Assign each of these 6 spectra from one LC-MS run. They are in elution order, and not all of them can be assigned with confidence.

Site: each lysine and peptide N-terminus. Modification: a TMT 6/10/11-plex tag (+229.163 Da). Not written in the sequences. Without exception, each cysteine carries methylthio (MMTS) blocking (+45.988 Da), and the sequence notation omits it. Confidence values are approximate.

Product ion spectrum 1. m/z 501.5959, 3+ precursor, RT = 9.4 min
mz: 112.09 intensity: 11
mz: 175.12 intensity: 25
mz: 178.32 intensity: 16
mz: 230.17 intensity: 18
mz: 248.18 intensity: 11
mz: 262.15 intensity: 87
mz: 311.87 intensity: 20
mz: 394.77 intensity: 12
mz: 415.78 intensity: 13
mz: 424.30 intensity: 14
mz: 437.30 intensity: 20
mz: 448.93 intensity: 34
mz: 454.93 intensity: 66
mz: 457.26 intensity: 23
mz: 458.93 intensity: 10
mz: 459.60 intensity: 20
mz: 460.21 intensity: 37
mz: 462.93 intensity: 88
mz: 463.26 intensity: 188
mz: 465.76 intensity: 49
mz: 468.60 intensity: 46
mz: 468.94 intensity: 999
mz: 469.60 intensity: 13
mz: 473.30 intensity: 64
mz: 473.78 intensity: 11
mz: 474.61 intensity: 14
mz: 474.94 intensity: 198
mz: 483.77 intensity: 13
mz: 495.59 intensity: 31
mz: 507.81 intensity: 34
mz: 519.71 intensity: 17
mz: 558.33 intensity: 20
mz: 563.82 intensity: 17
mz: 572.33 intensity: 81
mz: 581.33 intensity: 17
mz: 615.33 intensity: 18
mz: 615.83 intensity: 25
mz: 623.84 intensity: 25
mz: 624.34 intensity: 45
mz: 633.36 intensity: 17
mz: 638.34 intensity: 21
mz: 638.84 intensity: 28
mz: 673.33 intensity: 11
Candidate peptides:
1) KSRDS(+79.97)ESR - firm, 98%
Theoretical neutral mass: 1501.7656 Da | Stretches of unproven order: K1-R3, S5-E6
Assigned peaks: immonium R-NH3 = 112.09; y1 = 175.12; tag ion = 230.17; y2 = 262.15; b3 2+ = 415.78; y4-H3PO4 = 460.21; prec-H3PO4 3+ = 468.94; b4 2+ = 473.30; prec-H2O 3+ = 495.59; b5-H3PO4 2+ = 507.81; b6-H3PO4 2+ = 572.33

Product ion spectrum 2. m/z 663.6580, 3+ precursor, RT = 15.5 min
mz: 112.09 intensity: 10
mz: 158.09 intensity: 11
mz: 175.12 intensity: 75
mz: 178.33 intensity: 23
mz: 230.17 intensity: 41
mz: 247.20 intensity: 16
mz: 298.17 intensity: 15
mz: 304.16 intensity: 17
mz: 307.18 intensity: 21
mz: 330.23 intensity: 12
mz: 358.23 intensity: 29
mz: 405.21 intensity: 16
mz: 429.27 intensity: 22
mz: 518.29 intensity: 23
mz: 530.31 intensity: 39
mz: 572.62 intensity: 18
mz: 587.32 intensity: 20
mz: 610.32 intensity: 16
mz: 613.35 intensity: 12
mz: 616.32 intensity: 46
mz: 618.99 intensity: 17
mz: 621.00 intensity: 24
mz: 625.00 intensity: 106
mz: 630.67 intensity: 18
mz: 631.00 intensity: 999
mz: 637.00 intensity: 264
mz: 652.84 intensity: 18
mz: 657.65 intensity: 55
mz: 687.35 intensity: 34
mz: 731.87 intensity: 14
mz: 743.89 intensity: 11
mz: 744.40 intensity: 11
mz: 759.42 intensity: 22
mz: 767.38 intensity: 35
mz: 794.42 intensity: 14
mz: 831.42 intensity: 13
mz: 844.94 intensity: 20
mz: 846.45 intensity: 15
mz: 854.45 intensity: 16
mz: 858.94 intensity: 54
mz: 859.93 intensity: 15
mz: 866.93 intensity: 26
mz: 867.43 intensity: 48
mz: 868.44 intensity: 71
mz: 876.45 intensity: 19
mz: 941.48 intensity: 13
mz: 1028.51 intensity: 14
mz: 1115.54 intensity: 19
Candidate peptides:
1) QATTQSSSQRS(+79.97)LTER - fair, 65%
2) QATTQSS(+79.97)SQRSLTER - speculative, 15%
3) QATTQSSS(+79.97)QRSLTER - speculative, 15%
Positional isomers that this scan does not fully resolve.
Assigned peaks (first sequence): immonium R-NH3 = 112.09; y1-NH3 = 158.09; y1 = 175.12; tag ion = 230.17; y2 = 304.16; a1 = 330.23; b1 = 358.23; y3 = 405.21; b2 = 429.27; y4 = 518.29; b3 = 530.31; y5-H3PO4 = 587.32; b4-H2O = 613.35; prec-H3PO4 3+ = 631.00; b10 2+ = 652.84; prec-H2O 3+ = 657.65; b11-H3PO4 2+ = 687.35; y13-H3PO4 2+ = 731.87; b12-H3PO4 2+ = 743.89; b12-H3PO4 2+ iso1 = 744.40; b5 = 759.42; y14-H3PO4 2+ = 767.38; b13-H3PO4 2+ = 794.42; b6 = 846.45; b14-H3PO4 2+ = 858.94

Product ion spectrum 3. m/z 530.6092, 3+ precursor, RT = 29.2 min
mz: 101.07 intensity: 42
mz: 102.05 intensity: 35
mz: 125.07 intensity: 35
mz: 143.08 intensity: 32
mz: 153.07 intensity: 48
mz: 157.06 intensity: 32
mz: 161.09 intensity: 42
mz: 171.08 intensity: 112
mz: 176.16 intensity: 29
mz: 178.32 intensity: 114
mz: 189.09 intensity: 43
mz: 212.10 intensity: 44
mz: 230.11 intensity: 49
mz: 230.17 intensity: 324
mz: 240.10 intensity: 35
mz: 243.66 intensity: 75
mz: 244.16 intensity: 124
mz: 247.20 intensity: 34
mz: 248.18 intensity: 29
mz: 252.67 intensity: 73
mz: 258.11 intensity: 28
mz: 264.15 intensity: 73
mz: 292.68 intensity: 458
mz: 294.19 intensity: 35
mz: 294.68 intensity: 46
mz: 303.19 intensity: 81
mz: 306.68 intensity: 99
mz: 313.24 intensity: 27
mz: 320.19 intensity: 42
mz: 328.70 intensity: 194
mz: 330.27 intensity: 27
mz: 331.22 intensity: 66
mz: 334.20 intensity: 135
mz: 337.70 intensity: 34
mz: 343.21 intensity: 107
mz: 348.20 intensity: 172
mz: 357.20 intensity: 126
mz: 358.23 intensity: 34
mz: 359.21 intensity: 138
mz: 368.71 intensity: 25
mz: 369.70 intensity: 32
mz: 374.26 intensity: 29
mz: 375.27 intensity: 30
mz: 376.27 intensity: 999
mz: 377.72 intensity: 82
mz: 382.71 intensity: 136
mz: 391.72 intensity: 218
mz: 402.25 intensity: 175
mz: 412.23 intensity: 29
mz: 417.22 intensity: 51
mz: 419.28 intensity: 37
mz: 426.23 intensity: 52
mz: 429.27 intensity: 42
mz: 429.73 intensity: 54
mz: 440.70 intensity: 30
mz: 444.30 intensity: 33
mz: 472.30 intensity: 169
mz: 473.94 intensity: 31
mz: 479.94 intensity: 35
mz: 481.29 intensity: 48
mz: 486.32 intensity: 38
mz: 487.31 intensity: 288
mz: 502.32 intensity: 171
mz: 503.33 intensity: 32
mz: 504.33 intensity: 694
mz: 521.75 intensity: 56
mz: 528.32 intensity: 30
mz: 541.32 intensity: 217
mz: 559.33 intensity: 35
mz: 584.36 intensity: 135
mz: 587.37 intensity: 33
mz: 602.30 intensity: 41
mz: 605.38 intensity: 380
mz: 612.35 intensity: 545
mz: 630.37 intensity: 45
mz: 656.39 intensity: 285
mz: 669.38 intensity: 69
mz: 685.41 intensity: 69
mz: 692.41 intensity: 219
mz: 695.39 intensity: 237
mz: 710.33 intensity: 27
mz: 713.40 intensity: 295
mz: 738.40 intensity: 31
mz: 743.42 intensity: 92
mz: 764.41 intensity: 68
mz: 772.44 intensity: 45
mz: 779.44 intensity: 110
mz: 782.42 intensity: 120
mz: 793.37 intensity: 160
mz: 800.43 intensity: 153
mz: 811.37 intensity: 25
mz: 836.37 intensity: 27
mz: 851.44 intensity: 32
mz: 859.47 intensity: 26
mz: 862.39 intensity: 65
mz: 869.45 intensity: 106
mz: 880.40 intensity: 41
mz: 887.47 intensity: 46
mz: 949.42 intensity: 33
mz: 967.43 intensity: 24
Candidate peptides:
1) ELS(+79.97)ATSSTQK - firm, 98%
Theoretical neutral mass: 1588.8115 Da | Stretches of unproven order: S3-A4
Assigned peaks: immonium Q = 101.07; immonium E = 102.05; TS-CO internal = 161.09; TS-H2O internal = 171.08; TS internal = 189.09; TQ-H2O internal = 212.10; TQ internal = 230.11; tag ion = 230.17; y2-NH3 2+ = 244.16; y2 2+ = 252.67; y3-H2O 2+ = 294.19; y3-NH3 2+ = 294.68; y3 2+ = 303.19; a1 = 331.22; y4-H2O 2+ = 337.70; b1 = 359.21; y1 = 376.27; a2 = 444.30; b2 = 472.30; y2-H2O = 486.32; y2-NH3 = 487.31; y2 = 504.33; b3-H3PO4 = 541.32; y3-H2O = 587.37; y3 = 605.38; b4-H3PO4 = 612.35; y4 = 692.41; b4 = 710.33; b5-H3PO4 = 713.40; y5 = 779.44; b5-H2O = 793.37; b6-H3PO4 = 800.43; b5 = 811.37; b6-H2O = 880.40; b7-H3PO4 = 887.47; b7-H2O = 967.43

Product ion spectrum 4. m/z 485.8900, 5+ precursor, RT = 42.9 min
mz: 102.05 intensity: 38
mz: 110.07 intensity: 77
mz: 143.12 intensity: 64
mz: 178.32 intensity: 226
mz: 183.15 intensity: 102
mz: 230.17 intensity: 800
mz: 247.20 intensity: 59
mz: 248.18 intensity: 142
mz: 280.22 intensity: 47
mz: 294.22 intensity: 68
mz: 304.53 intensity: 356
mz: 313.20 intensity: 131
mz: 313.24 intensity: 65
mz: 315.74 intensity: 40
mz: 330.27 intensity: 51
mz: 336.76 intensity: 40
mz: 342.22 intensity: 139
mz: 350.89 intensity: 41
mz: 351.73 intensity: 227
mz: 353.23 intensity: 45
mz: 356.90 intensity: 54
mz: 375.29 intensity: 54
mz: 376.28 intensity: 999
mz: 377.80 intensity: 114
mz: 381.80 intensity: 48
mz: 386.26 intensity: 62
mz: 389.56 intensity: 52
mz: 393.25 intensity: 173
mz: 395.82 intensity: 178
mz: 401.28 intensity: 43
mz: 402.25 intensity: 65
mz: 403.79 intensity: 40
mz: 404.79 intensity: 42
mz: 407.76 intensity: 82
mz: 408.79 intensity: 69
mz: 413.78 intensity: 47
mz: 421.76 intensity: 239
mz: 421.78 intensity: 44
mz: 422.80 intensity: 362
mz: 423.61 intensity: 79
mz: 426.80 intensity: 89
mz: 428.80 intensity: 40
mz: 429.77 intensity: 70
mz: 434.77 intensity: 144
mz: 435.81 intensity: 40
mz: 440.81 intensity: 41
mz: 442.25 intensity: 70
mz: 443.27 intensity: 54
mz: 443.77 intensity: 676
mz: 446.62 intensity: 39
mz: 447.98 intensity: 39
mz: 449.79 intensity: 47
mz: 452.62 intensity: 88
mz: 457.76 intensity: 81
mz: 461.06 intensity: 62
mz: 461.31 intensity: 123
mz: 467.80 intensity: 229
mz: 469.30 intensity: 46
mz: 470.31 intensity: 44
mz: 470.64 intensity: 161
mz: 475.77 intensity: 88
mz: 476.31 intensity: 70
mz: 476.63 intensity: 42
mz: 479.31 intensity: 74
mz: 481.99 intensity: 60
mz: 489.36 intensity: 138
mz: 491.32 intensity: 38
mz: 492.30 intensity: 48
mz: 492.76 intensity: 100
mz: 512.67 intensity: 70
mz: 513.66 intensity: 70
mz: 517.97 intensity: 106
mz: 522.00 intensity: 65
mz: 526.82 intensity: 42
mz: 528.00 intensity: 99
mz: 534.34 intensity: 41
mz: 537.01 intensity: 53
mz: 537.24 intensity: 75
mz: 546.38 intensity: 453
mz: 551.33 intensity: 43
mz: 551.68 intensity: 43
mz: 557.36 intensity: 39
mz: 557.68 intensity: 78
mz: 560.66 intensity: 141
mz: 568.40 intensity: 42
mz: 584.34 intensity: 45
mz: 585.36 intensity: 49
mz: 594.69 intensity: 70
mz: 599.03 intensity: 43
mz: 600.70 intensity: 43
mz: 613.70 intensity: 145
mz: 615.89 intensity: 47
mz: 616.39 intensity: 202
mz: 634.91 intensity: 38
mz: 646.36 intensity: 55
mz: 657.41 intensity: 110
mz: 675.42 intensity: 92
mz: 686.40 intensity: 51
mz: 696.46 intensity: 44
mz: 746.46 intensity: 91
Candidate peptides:
1) KDTT(+79.97)PIKQAEGIK - tentative, 60%
2) KDT(+79.97)TPIKQAEGIK - tentative, 40%
Positional isomers that this scan does not fully resolve.
Assigned peaks (first sequence): immonium E = 102.05; tag ion = 230.17; b1 2+ = 294.22; b2 2+ = 351.73; y1 = 376.28; b3-H2O 2+ = 393.25; b3 2+ = 402.25; b4-H3PO4 2+ = 443.77; y2 = 489.36; b5-H3PO4 2+ = 492.30; b4 2+ = 492.76; b7 3+ = 517.97; y3 = 546.38; KQA internal = 557.36; b8 3+ = 560.66; PIK internal = 568.40; b9 3+ = 584.34; y7 2+ = 616.39; b11 3+ = 646.36; y4-H2O = 657.41; y4 = 675.42; KQAE internal = 686.40; PIKQ internal = 696.46; y5 = 746.46

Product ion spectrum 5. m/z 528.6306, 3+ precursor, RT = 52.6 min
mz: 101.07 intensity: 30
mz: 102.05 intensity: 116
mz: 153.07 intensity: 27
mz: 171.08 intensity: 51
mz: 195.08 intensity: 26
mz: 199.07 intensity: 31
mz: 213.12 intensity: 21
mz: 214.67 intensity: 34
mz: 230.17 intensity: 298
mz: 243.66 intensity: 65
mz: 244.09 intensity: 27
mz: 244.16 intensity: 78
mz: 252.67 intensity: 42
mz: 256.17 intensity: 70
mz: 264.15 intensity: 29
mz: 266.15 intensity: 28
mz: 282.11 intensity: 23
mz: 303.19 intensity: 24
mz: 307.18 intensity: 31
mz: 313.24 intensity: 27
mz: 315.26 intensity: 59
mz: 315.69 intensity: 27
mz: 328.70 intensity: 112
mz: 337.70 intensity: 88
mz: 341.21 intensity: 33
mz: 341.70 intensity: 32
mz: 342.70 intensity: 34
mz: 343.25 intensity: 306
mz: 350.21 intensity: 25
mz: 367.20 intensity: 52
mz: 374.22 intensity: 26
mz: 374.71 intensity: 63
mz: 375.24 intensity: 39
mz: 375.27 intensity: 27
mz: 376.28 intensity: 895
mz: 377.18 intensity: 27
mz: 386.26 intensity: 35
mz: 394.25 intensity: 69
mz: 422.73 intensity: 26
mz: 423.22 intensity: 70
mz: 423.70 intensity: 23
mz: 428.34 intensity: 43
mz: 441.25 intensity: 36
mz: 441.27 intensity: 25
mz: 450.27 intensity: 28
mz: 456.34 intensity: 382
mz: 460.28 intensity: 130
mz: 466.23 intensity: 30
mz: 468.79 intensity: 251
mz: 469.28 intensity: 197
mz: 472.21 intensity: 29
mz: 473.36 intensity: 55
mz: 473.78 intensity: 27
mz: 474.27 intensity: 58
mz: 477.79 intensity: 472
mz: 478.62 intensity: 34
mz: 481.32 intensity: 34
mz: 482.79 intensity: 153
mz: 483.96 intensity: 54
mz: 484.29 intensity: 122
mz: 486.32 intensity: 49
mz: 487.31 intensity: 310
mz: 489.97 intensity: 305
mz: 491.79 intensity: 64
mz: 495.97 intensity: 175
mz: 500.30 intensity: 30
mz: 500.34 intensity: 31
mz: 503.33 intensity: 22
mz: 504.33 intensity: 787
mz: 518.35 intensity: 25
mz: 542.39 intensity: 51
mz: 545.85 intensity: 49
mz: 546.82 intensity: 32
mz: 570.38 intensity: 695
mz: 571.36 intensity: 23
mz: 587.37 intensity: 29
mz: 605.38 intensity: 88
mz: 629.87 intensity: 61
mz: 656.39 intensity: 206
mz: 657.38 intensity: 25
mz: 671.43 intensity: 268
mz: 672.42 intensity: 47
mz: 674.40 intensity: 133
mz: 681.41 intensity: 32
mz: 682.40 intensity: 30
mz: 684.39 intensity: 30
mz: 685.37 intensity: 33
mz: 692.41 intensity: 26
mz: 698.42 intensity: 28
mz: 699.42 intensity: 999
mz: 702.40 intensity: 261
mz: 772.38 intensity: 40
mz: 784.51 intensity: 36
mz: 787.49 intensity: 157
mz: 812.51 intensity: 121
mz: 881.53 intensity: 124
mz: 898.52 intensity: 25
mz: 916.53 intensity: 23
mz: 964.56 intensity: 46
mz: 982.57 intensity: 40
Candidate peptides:
1) LINELS(+79.97)TQK - firm, 99%
Theoretical neutral mass: 1582.8737 Da | Stretches of unproven order: none
Assigned peaks: immonium Q = 101.07; immonium E = 102.05; tag ion = 230.17; NE internal = 244.09; y2-NH3 2+ = 244.16; y2 2+ = 252.67; y3 2+ = 303.19; a1 = 315.26; y4-H3PO4 2+ = 337.70; b1 = 343.25; y1 = 376.28; y5-H3PO4 2+ = 394.25; a2 = 428.34; b2 = 456.34; y2-H2O = 486.32; y2-NH3 = 487.31; prec-H3PO4 3+ = 495.97; y2 = 504.33; a3 = 542.39; b3 = 570.38; y3-H2O = 587.37; y3 = 605.38; a4 = 671.43; y4-H3PO4 = 674.40; b4-H2O = 681.41; b4-NH3 = 682.40; b4 = 699.42; y4 = 772.38; a5 = 784.51; y5-H3PO4 = 787.49; b5 = 812.51; b6-H3PO4 = 881.53; y6-H3PO4 = 916.53; b7-H3PO4 = 982.57

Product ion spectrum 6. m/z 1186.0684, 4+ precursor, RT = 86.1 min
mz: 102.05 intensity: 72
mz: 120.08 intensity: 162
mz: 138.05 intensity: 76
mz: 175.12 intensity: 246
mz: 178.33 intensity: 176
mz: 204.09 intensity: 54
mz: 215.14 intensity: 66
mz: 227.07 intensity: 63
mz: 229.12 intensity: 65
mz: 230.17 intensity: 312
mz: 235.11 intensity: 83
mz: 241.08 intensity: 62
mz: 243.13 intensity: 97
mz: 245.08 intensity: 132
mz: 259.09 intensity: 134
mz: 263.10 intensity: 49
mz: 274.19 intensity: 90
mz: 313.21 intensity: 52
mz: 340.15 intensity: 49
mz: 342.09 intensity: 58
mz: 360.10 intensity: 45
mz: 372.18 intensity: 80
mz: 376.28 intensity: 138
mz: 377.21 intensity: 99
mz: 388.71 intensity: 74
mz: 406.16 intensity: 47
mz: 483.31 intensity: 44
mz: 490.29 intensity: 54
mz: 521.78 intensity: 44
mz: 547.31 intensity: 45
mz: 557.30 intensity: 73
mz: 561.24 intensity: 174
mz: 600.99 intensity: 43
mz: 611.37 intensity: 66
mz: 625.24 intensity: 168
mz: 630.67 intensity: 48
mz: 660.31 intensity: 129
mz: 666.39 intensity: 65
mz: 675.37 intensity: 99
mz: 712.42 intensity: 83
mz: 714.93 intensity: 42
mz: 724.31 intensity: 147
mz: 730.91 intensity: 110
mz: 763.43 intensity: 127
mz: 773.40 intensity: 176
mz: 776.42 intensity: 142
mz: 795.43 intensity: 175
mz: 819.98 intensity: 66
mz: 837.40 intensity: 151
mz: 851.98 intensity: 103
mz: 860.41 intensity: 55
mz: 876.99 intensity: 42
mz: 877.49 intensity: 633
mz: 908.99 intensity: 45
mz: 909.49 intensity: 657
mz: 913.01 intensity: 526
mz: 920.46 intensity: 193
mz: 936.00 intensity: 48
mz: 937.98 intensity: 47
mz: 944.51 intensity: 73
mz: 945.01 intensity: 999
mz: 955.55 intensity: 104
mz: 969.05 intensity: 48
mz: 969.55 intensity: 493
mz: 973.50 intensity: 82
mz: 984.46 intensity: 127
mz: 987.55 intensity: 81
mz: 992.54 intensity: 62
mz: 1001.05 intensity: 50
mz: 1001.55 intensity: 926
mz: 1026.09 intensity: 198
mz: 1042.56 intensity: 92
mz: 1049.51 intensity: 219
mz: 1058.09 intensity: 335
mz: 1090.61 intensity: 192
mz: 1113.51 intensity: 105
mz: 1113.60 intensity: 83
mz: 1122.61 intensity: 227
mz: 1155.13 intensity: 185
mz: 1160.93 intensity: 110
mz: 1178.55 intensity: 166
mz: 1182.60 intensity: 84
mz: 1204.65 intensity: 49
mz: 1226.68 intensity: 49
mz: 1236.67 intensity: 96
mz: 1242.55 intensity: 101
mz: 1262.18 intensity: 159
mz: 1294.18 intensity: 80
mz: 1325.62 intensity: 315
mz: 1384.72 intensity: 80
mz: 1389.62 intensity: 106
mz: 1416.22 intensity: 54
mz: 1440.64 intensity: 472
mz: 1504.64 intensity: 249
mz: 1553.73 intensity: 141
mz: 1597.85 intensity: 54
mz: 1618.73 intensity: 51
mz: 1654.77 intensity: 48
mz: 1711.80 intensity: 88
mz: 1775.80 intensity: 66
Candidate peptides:
1) M(+15.99)LGQTPTKEELDAIIEEVDEDGS(+79.97)GTIDFEEFLVMMVR - tentative, 55%
2) M(+15.99)LGQTPTKEELDAIIEEVDEDGSGT(+79.97)IDFEEFLVMMVR - tentative, 40%
Positional isomers that this scan does not fully resolve.
Assigned peaks (first sequence): immonium E = 102.05; immonium F = 120.08; y1 = 175.12; tag ion = 230.17; y2 = 274.19; DED-H2O internal = 342.09; DED internal = 360.10; EEL internal = 372.18; b1 = 377.21; FEE internal = 406.16; b3-CH4SO = 483.31; b2 = 490.29; b3 = 547.31; b4-CH4SO = 611.37; b8 2+ = 666.39; b4 = 675.37; b5-CH4SO = 712.42; b9 2+ = 730.91; b5 = 776.42; b10 2+ = 795.43; b11 2+ = 851.98; b12 2+ = 909.49; b13-H2O 2+ = 936.00; b13 2+ = 945.01; b14-H2O 2+ = 992.54; b14 2+ = 1001.55; b15 2+ = 1058.09; b16-H2O 2+ = 1113.60; b16 2+ = 1122.61; b18 2+ = 1236.67; b19 2+ = 1294.18; b21 2+ = 1416.22

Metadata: Sample organism: Mus musculus. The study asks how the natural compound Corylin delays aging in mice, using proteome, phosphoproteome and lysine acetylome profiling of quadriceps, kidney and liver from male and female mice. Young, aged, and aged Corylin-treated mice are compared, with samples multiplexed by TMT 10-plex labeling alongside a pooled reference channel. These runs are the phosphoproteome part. Recorded for this sample: strain: C57BL/6J; material: quadriceps muscle; extract: TiO2 phosphopeptide enrichment (acetyl-lysine flow-through); sex: female; mixed groups: young, aged, aged + Corylin, pooled reference. Protease used: trypsin. The mass spectrometer was Orbitrap Fusion Lumos.